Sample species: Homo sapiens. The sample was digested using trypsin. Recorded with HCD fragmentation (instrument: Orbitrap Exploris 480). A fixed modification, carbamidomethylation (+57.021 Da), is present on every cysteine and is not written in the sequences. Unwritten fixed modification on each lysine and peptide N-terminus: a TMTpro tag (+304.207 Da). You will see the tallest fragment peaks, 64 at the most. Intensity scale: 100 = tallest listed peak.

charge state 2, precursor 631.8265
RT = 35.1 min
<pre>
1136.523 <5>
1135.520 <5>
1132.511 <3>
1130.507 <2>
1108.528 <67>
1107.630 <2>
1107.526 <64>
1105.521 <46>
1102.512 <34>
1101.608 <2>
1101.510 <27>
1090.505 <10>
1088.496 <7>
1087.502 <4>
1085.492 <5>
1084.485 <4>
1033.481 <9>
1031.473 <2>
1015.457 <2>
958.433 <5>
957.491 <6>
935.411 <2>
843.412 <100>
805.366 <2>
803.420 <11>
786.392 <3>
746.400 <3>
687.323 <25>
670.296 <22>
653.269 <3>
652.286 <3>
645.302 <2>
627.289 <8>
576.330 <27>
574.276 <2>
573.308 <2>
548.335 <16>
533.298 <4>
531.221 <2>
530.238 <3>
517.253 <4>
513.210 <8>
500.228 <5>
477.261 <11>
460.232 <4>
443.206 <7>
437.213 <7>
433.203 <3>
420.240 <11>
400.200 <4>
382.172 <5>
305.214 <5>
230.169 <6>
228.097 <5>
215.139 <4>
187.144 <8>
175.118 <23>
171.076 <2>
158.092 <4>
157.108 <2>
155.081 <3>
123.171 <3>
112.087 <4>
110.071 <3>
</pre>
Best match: DGVP(ox)GGPGMR
Match probability: 90%
Modifications: oxidation on P4
Chemical formula: C46[13C]7H88N14[15N]2O17S
Theoretical neutral mass: 1261.6410 Da
Precursor error: -2.0 ppm
Explained intensity: 46%
Bond coverage: 8 of 9
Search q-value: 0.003
Source protein: Collagen alpha-1(III) chain (COL3A1, P02461)
Protein's organism: Homo sapiens
Neutral mass: 1261.638 Da
Order not fixed by the main ion series: P7-G8
Peak assignments:
immonium R-NH3	112.087
int(GP)	155.081
y(1)-H2O	157.108
y(1)-NH3	158.092
int(P(ox)G)	171.076
y(1)	175.118
int(P(ox)GG)	228.097
cleaved tag	305.214
int(P(ox)GGPG)	382.172
b(1)	420.240
y(4)-NH3	443.206
y(4)	460.232
b(2)	477.261
y(5)-NH3	500.228
int(P(ox)GGPGM)	513.210
y(5)	517.253
a(3)	548.335
y(6)	574.276
b(3)	576.330
y(7)-NH3	670.296
y(7)	687.323
b(5)	746.400
y(8)	786.392
b(6)	803.420
y(9)	843.412
b(8)	957.491